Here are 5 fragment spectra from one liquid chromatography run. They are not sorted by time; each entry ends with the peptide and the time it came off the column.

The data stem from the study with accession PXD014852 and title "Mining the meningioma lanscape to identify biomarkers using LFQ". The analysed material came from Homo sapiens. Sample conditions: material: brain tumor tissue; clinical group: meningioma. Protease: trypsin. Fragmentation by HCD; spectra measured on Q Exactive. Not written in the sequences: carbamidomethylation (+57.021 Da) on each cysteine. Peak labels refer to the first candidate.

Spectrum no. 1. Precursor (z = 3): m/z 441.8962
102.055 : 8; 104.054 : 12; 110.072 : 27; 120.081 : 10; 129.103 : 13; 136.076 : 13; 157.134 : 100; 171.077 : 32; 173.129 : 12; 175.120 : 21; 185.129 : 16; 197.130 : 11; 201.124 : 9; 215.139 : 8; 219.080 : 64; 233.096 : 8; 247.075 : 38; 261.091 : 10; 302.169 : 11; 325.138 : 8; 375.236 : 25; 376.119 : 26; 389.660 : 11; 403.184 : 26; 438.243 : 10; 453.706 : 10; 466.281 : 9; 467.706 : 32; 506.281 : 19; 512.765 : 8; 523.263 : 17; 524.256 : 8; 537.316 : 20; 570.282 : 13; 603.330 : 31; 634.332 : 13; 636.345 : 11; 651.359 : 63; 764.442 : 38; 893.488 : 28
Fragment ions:
a2: 157.134
int. DM-CO: 219.080
y5: 651.359
int. DM: 247.075
y6: 764.442
y7: 893.488
int. DME: 376.119
y4: 537.316
b2: 185.129
Imm-Y: 136.076
y1-H2O: 129.103
y5-NH3: 634.332
y9^2: 570.282
Imm-M: 104.054
int. ME: 261.091
y7-H2O^2: 438.243
y3: 466.281
y8^2: 512.765
Imm-E: 102.055
int. ME-CO: 233.096
Likeliest peptide: ALDMEINAYRK
Reliability: secure, 99%
Could also be: none
Retention time: 39.4 min

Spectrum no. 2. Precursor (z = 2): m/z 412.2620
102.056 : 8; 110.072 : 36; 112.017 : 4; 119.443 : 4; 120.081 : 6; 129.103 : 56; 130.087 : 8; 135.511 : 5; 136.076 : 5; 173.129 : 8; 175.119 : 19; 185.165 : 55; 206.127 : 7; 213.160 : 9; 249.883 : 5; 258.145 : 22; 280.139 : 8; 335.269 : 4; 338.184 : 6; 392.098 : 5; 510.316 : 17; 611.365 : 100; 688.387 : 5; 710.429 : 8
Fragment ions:
y5: 611.365
a2: 185.165
Imm-H: 110.072
y1: 175.119
y4: 510.316
b2: 213.160
y6: 710.429
int. TVH: 338.184
Likeliest peptide: LVTVHVR
Reliability: probable, 95%
Could also be: none
Retention time: 18.2 min

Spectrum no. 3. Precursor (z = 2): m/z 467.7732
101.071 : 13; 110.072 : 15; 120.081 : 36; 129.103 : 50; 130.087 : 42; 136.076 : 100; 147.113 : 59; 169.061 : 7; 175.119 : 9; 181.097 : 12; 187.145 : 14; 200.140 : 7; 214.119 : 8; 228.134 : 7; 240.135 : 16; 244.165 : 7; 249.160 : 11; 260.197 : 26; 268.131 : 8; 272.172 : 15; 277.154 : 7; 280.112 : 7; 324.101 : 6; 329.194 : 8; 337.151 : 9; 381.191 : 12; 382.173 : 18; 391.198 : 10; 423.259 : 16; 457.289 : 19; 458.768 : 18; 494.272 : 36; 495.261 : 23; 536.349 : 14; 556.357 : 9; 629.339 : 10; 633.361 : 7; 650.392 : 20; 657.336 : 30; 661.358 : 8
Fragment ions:
Imm-Y: 136.076
y1: 147.113
y1-H2O: 129.103
y1-NH3: 130.087
b5-H2O: 494.272
b6-H2O: 657.336
y2: 260.197
b5-NH3: 495.261
y5: 650.392
b4-NH3: 382.173
precursor-H2O^2: 458.768
y3: 423.259
y4: 536.349
a1: 101.071
b4-H2O: 381.191
int. LY-CO: 249.160
int. NLY: 391.198
b3-NH3: 268.131
int. VN: 214.119
y5-NH3: 633.361
int. NL: 228.134
b2-NH3: 169.061
int. NL-CO: 200.140
int. LY: 277.154
Likeliest peptide: QGVNLYIK
Reliability: secure, 99%
Could also be: none
Retention time: 42.7 min

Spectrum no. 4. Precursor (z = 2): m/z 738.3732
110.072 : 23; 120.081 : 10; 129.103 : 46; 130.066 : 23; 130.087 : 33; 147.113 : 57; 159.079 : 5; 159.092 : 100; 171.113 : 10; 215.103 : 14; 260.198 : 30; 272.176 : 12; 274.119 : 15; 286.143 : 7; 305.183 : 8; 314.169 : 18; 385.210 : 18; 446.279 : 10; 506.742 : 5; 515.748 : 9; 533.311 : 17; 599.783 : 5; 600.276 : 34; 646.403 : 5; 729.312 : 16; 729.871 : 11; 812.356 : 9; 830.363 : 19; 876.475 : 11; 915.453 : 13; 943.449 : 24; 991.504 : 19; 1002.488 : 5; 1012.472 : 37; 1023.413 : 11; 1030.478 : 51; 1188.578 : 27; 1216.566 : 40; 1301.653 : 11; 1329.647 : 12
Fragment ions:
Imm-W: 159.092
y1: 147.113
b9: 1030.478
y1-H2O: 129.103
b10: 1216.566
b9-H2O: 1012.472
b5: 600.276
y1-NH3: 130.087
y2: 260.198
y10-NH3: 1188.578
b8: 943.449
y8: 991.504
b7: 830.363
y4: 533.311
b6: 729.312
int. SW: 274.119
int. DV: 215.103
a8: 915.453
b11: 1329.647
a11: 1301.653
precursor-NH3^2: 729.871
y7: 876.475
y3: 446.279
b9^2: 515.748
b7-H2O: 812.356
a9: 1002.488
b9-H2O^2: 506.742
b10-H2O^2: 599.783
y5: 646.403
Likeliest peptide: NRDVDETISWIK
Reliability: probable, 90%
Could also be: none
Retention time: 63.8 min

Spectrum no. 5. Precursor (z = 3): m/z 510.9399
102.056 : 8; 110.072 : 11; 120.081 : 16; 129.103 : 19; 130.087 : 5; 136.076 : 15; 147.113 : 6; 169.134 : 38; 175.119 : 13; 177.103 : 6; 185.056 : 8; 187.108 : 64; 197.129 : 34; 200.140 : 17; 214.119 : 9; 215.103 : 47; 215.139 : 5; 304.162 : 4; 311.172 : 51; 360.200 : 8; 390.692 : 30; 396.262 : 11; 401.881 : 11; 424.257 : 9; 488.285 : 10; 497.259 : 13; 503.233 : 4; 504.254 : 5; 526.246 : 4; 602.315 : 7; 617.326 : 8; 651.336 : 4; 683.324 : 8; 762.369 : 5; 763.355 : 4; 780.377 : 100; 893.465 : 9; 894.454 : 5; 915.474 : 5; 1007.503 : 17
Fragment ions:
y7: 780.377
a2: 187.108
int. PVN: 311.172
b2: 215.103
int. PV-CO: 169.134
int. PV: 197.129
y7^2: 390.692
y9: 1007.503
y1: 175.119
y4: 497.259
Imm-H: 110.072
y11^3: 401.881
int. IPVN: 424.257
int. VN: 214.119
y8: 893.465
y6: 683.324
Imm-E: 102.056
y3: 360.200
y11^2: 602.315
y7-H2O: 762.369
y9^2: 504.254
y7-NH3: 763.355
Likeliest peptide: DVIPVNLPGEHGQR
Reliability: secure, 99%
Could also be: none
Retention time: 57.3 min